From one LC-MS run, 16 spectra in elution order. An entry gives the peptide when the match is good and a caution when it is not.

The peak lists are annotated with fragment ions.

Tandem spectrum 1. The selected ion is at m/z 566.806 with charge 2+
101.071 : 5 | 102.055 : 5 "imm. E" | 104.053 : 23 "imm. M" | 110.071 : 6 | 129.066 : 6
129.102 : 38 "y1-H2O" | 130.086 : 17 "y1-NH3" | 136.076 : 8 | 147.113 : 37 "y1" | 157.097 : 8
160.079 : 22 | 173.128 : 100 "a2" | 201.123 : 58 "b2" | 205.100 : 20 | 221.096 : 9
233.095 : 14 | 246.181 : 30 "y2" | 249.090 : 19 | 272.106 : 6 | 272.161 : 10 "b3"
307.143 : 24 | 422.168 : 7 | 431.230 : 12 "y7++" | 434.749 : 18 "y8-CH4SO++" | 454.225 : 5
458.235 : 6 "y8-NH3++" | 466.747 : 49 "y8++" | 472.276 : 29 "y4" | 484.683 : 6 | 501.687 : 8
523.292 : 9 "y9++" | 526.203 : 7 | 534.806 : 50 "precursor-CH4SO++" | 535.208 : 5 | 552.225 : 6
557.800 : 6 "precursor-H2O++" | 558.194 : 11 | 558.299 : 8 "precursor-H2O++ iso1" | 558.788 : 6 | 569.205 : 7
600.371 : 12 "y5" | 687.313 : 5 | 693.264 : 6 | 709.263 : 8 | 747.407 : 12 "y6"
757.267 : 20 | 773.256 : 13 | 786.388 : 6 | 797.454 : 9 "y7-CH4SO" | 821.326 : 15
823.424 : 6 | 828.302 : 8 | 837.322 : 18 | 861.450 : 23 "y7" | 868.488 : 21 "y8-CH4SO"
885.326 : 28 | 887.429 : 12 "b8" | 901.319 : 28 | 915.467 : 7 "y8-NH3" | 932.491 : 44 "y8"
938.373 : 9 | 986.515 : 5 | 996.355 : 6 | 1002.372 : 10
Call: SLANM(ox)KPEVK (confidence 0.99)
PTMs: oxidation on M5
Monoisotopic mass: 1131.5958 Da
Neutral mass: 1131.597 Da

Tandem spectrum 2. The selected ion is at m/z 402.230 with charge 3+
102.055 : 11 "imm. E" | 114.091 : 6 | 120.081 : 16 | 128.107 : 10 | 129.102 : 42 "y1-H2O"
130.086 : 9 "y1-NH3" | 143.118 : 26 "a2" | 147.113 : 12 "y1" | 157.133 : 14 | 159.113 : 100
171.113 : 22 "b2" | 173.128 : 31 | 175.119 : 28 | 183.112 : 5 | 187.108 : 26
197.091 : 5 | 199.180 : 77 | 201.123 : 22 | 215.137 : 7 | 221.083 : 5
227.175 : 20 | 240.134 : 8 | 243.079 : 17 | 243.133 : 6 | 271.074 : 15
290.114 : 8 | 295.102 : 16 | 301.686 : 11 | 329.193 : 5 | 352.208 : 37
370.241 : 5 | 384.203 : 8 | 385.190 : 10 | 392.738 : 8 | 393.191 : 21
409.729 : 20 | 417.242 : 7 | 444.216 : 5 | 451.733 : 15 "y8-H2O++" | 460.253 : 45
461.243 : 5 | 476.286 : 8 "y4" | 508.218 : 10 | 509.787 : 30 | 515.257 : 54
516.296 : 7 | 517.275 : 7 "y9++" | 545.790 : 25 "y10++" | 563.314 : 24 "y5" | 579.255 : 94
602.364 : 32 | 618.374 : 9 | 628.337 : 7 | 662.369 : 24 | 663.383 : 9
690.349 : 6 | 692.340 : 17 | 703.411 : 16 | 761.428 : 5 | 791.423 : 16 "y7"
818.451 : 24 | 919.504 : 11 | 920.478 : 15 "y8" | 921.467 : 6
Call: LGLEEVSSNKK at M+1 (confidence 0.90)
PTMs: none
Monoisotopic mass: 1202.6507 Da
Neutral mass: 1203.668 Da (M+1 peak)

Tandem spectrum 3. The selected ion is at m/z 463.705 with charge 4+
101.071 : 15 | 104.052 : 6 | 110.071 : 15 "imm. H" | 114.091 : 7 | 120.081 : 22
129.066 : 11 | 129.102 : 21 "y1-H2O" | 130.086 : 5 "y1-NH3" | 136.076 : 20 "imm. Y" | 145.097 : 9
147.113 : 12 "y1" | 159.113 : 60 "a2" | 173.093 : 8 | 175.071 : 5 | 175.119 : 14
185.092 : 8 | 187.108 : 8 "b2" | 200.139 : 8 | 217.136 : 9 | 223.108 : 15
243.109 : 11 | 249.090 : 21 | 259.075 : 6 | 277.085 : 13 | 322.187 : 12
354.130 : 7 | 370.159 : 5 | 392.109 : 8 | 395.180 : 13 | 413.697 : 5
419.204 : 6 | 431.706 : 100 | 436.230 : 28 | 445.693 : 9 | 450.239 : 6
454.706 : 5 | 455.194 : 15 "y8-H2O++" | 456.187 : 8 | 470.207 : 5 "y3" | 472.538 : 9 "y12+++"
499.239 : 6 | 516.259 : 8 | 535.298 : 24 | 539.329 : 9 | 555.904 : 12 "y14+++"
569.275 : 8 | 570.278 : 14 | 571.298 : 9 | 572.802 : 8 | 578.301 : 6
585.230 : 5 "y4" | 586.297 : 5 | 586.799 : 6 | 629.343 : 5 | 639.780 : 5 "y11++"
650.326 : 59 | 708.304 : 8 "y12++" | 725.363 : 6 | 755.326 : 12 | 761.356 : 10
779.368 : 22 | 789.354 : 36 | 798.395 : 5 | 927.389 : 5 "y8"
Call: SVSYHVDHGN(deam)GLDC(cam)YK (confidence 0.90)
PTMs: deamidation on N10 and carbamidomethylation on C14
Monoisotopic mass: 1850.7894 Da
Neutral mass: 1850.791 Da

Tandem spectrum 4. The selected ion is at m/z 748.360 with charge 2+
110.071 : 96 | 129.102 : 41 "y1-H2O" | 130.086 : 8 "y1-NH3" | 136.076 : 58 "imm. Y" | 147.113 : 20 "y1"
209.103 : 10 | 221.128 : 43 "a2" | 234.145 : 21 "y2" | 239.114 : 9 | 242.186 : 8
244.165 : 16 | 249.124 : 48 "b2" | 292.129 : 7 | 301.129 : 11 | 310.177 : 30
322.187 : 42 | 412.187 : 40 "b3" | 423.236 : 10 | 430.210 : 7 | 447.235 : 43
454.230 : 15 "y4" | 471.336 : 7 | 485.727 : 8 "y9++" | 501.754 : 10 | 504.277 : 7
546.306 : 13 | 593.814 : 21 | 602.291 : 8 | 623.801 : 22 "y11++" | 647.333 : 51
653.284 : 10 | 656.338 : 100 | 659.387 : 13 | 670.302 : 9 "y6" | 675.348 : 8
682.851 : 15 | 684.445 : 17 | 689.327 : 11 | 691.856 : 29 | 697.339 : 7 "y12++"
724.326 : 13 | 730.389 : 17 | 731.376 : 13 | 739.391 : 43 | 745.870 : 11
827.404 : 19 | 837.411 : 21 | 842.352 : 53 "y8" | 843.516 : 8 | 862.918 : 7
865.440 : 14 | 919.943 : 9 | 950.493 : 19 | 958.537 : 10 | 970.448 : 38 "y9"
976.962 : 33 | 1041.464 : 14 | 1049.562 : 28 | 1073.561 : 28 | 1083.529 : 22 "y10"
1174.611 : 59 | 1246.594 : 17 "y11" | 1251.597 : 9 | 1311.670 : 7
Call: TFYLKGDTDGYSK at M+1 (confidence 0.99)
PTMs: none
Monoisotopic mass: 1493.7038 Da
Neutral mass: 1494.705 Da (M+1 peak)

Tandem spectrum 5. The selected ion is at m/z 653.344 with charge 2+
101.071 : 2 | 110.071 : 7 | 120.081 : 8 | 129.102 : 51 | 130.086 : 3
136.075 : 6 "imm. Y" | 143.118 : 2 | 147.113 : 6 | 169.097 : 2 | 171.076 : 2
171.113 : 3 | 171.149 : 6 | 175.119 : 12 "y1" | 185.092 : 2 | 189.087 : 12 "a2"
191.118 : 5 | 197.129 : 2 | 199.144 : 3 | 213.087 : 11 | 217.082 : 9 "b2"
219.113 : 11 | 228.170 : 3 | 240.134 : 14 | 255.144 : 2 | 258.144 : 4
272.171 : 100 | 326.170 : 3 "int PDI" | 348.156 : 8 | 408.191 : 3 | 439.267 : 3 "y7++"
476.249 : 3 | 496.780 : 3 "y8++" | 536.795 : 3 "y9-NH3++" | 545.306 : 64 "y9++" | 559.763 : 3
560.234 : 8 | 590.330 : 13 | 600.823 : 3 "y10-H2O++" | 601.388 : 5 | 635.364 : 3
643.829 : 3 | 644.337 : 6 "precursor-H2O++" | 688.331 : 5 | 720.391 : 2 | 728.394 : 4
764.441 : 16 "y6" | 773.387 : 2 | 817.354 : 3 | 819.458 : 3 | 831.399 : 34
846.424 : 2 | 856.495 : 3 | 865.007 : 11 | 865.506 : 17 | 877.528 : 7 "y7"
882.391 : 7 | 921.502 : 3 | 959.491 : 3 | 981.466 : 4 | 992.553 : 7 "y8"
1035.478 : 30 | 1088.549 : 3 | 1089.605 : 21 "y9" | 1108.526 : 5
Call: SEPDIYNAIKR (confidence 0.99)
PTMs: none
Monoisotopic mass: 1304.6725 Da
Neutral mass: 1304.673 Da

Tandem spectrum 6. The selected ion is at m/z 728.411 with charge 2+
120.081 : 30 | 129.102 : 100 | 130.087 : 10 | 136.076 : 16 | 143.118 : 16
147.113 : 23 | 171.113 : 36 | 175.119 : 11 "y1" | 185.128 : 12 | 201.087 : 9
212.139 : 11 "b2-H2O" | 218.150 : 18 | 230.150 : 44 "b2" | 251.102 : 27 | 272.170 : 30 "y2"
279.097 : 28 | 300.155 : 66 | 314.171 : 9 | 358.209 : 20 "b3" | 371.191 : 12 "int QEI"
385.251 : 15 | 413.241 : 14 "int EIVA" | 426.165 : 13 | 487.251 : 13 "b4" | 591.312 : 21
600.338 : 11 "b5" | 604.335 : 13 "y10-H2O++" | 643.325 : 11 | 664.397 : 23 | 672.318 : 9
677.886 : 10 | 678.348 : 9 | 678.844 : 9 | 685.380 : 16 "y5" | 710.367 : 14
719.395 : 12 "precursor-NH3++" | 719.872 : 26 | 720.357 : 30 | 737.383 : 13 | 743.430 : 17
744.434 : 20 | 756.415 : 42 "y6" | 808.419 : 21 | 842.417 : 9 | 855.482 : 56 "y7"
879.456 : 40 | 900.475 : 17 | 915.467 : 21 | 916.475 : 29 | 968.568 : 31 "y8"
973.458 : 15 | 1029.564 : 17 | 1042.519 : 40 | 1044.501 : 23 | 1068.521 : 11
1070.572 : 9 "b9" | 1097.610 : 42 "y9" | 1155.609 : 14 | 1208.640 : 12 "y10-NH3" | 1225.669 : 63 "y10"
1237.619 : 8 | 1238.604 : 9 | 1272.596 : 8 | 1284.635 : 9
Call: TKQEIVANWLPR at M+1 (confidence 0.99)
PTMs: none
Monoisotopic mass: 1453.8041 Da
Neutral mass: 1454.807 Da (M+1 peak)

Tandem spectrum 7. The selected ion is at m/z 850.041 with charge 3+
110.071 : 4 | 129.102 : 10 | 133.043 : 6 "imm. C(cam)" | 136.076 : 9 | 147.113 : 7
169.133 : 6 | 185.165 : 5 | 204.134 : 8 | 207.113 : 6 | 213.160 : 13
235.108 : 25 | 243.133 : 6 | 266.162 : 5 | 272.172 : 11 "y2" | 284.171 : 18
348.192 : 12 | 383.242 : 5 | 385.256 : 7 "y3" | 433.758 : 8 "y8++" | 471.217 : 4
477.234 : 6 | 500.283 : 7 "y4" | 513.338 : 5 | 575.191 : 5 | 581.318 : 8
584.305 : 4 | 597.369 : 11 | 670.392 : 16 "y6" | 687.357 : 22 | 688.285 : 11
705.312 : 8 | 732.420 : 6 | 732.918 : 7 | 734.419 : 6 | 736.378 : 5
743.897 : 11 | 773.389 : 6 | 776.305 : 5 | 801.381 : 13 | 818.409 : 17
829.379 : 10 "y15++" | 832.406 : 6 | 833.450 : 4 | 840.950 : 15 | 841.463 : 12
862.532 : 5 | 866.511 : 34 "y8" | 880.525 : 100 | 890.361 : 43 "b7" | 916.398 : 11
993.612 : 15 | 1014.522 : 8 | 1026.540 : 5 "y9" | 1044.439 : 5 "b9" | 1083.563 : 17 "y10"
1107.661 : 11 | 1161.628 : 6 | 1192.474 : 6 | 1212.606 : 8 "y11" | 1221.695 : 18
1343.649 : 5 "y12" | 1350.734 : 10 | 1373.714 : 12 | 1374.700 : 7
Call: RC(cam)LDC(cam)ANPGC(cam)MEGC(cam)PVGIDIPR at M+1 (confidence 0.99)
PTMs: carbamidomethylation on C2, carbamidomethylation on C5, carbamidomethylation on C10 and carbamidomethylation on C14
Monoisotopic mass: 2546.0957 Da
Neutral mass: 2547.101 Da (M+1 peak)

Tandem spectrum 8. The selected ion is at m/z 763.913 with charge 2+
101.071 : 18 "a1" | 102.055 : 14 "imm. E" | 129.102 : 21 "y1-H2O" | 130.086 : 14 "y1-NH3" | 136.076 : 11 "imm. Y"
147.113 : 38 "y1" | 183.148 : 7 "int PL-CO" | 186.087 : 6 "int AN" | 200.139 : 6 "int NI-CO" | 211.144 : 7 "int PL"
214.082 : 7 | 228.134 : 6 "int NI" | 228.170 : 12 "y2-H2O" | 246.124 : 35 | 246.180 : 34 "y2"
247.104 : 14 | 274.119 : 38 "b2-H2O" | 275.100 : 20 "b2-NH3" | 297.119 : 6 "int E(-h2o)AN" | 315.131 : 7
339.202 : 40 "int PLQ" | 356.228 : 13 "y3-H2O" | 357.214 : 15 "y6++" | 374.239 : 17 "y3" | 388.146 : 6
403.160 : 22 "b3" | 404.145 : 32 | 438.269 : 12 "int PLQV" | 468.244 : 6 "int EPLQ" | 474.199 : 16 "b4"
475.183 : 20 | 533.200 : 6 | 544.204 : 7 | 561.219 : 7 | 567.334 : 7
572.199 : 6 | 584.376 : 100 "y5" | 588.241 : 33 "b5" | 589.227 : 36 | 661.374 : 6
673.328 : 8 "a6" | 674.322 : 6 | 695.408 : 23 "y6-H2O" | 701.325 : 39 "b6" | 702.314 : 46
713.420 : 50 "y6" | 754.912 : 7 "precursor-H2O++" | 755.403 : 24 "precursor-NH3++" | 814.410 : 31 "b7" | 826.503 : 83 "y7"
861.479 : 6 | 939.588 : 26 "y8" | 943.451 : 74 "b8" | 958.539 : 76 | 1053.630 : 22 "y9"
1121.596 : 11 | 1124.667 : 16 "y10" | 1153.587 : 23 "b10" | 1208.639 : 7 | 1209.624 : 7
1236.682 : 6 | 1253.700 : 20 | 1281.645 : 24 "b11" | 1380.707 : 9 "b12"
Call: QYE(-h2o)ANIIEPLQVK (confidence 0.75)
Neutral mass: 1525.811 Da

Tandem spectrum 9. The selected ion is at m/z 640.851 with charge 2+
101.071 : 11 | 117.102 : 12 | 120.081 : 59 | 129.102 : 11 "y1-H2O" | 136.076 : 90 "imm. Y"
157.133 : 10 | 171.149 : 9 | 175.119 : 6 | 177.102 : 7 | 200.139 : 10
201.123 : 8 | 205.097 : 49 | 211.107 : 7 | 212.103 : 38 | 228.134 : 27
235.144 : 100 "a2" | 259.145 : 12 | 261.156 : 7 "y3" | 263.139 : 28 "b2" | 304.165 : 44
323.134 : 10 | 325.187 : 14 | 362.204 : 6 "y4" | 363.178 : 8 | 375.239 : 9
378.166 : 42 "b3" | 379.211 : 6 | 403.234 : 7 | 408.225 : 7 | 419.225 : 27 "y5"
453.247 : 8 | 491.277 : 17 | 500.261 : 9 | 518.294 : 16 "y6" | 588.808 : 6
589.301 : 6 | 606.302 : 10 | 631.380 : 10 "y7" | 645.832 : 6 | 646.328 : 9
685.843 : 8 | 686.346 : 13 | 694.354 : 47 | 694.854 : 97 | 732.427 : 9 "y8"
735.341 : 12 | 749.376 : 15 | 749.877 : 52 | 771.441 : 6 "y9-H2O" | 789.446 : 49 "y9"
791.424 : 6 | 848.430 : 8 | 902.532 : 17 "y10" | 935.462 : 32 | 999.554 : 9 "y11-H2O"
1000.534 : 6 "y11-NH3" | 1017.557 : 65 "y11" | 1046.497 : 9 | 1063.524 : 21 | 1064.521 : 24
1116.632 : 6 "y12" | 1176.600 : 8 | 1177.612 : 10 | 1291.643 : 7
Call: YVDLGTLVGTGGK at M+1 (confidence 0.99)
PTMs: none
Monoisotopic mass: 1278.6820 Da
Neutral mass: 1279.687 Da (M+1 peak)

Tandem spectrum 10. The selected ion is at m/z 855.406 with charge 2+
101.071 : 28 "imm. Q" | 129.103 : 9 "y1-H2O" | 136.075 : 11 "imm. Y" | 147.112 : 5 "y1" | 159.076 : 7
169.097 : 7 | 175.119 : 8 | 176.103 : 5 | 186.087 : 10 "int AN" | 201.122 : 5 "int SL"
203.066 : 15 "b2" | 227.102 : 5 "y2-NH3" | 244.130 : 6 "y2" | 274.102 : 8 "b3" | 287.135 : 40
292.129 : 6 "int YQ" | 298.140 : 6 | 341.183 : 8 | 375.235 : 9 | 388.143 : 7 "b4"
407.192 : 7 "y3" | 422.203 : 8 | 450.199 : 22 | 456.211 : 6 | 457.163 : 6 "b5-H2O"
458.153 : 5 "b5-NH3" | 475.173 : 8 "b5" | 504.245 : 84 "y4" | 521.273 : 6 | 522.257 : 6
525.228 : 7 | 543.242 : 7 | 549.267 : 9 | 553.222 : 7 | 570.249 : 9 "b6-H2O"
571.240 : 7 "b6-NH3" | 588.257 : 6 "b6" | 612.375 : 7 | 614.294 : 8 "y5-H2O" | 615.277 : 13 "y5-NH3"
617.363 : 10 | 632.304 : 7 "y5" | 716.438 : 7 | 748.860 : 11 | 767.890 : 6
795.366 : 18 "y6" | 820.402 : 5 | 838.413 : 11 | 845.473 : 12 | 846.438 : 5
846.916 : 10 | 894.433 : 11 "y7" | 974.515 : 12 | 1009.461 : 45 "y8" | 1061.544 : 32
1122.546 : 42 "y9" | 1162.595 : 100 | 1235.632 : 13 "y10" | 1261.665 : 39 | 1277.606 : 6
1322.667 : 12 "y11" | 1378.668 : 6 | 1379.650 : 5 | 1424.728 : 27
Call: SDANSLIDVYQPYD(-h2o)K (confidence 0.90)
PTMs: dehydration on D14
Monoisotopic mass: 1708.7944 Da
Neutral mass: 1708.797 Da

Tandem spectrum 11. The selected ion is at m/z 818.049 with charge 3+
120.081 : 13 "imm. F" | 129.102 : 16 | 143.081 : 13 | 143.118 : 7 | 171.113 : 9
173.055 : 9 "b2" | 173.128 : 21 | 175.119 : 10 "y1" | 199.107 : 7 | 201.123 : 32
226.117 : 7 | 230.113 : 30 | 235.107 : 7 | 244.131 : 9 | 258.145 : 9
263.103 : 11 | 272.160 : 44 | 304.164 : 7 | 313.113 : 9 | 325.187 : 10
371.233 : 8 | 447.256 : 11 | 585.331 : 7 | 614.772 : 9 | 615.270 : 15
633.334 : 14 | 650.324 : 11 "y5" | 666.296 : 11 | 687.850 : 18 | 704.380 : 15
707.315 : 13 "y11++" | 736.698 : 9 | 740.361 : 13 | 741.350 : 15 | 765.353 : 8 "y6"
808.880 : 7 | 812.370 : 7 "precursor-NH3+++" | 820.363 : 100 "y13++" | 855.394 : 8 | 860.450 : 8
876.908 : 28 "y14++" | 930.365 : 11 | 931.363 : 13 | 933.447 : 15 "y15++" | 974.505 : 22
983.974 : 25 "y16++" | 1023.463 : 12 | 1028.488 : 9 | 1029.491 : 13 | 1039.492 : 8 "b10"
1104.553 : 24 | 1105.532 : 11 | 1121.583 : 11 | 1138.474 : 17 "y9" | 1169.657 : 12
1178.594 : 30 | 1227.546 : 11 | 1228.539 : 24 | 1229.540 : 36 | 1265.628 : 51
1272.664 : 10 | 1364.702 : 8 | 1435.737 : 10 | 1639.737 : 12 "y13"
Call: N(deam)GANQTLLPEFKDEEDQEFAR (confidence 0.90); or NGAN(deam)QTLLPEFKDEEDQEFAR (confidence 0.05)
The doubt is over which residue is modified.
PTMs: deamidation on N1
Monoisotopic mass: 2451.1190 Da
Neutral mass: 2451.125 Da

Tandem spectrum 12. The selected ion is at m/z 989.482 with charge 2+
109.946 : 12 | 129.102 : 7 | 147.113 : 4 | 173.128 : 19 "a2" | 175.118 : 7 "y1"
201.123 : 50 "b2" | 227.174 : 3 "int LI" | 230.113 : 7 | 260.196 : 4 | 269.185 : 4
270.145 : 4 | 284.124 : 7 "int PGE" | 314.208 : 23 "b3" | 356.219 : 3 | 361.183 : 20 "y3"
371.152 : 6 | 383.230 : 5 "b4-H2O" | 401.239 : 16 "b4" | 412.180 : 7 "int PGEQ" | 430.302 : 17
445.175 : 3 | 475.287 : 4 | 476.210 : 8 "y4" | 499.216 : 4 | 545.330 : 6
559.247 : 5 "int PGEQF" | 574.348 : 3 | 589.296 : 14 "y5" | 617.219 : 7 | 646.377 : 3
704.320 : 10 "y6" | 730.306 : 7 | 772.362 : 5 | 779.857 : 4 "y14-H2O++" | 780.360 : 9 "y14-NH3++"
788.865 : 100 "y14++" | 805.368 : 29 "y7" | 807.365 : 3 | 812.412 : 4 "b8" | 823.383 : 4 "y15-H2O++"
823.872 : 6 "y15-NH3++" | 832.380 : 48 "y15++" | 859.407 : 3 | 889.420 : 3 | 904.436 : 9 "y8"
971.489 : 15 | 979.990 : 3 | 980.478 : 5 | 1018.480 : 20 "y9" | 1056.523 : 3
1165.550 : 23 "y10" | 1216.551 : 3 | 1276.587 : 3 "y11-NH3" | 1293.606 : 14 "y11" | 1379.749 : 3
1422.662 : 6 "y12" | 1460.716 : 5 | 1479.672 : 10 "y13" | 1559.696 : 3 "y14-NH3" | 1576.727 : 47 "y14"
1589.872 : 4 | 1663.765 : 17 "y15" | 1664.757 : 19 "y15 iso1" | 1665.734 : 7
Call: SLISPGEQFNVTDLDGER at M+1 (confidence 0.99)
PTMs: none
Monoisotopic mass: 1975.9487 Da
Neutral mass: 1976.949 Da (M+1 peak)

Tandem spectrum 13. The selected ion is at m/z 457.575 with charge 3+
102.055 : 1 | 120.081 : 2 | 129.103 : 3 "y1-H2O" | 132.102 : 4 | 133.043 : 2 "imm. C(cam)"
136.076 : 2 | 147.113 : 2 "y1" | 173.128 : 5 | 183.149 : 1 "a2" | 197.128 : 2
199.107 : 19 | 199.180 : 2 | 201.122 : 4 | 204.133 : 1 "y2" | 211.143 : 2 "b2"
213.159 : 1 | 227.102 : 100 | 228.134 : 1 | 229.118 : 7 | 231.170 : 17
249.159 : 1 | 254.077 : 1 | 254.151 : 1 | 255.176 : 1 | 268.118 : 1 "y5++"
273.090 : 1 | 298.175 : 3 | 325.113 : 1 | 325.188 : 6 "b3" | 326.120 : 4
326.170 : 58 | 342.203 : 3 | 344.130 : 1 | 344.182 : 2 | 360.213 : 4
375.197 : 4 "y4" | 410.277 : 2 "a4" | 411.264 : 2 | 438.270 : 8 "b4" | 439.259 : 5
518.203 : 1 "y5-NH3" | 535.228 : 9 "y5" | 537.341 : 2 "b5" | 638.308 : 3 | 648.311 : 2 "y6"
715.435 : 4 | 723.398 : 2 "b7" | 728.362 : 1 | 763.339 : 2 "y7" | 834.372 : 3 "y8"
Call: PINLVADIC(cam)GNGK (confidence 0.99)
PTMs: carbamidomethylation on C9
Monoisotopic mass: 1369.7024 Da
Neutral mass: 1369.703 Da

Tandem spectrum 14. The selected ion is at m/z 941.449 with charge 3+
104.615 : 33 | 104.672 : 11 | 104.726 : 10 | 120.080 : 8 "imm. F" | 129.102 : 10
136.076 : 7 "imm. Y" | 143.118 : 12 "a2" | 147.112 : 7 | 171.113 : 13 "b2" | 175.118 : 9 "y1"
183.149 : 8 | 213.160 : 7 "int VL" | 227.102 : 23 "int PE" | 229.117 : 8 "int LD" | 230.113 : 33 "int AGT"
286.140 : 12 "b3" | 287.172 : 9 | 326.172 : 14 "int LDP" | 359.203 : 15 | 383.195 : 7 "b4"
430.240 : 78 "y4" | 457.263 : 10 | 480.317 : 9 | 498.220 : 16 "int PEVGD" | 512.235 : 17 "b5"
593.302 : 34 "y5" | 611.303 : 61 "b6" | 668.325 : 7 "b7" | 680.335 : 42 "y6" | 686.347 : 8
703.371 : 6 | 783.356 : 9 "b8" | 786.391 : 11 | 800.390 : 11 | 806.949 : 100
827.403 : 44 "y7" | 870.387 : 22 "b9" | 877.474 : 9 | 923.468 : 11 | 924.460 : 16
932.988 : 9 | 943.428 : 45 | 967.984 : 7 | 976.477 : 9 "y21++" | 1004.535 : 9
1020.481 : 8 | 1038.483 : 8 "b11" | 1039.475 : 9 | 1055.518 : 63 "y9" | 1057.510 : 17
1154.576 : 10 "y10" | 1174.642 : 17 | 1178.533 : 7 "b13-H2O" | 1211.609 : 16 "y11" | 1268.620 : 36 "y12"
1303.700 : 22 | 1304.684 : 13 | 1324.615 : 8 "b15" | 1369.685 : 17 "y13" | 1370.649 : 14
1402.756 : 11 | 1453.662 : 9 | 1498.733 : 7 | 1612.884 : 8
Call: GLDPEVGDSPAGTGAGATGGVLDFSYPASR at M+1 (confidence 0.99)
PTMs: none
Monoisotopic mass: 2820.3202 Da
Neutral mass: 2821.325 Da (M+1 peak)

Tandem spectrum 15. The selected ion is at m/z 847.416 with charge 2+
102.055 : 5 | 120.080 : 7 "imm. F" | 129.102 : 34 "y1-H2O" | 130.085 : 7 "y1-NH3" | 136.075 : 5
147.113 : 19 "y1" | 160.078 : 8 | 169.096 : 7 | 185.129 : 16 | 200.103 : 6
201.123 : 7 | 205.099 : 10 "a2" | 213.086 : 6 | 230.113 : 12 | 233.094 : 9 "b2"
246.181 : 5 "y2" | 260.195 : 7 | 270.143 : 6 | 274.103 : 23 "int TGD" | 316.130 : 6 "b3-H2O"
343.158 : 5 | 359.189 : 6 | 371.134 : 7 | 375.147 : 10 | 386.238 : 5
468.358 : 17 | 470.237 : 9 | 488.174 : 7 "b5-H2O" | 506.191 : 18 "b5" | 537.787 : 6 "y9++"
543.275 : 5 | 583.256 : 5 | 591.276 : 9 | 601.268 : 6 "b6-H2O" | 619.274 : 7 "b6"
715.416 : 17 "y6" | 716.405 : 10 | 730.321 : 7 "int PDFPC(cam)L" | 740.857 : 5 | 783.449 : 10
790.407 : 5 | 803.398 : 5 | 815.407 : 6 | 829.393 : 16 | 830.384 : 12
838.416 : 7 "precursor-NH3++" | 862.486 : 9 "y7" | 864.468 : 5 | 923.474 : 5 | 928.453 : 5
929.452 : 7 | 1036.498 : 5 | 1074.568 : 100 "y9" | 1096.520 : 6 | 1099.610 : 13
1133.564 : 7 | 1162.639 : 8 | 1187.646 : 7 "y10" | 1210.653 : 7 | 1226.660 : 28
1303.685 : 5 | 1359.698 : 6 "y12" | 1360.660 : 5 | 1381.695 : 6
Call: MTTGDIPDFPC(cam)LVVK at M+1 (confidence 0.90)
PTMs: carbamidomethylation on C11
Monoisotopic mass: 1691.8263 Da
Neutral mass: 1692.817 Da (M+1 peak)

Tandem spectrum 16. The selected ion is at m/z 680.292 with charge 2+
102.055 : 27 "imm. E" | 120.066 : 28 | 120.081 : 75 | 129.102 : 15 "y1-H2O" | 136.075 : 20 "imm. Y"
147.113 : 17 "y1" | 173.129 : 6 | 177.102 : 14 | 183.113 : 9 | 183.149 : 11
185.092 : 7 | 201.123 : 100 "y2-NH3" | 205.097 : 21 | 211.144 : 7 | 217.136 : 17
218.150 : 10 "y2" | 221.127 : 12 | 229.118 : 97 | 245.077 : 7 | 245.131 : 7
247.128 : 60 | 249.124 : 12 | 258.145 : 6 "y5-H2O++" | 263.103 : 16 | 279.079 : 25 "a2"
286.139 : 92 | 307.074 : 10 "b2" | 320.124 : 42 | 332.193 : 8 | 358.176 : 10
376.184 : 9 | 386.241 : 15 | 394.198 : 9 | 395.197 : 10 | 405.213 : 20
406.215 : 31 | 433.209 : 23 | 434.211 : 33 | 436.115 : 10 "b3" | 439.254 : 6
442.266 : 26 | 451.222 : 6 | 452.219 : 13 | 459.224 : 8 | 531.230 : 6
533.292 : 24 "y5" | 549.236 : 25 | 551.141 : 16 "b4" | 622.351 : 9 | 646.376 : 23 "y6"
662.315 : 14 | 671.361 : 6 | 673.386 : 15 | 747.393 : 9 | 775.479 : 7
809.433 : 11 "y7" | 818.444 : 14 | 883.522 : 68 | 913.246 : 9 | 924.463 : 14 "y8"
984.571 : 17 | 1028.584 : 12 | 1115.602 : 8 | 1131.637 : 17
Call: C(pyrocam)YEDYISDLAK (confidence 0.75)
Neutral mass: 1358.569 Da

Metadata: Protease used: trypsin. The mass spectrometer used was Orbitrap Exploris 480, with HCD as the fragmentation method.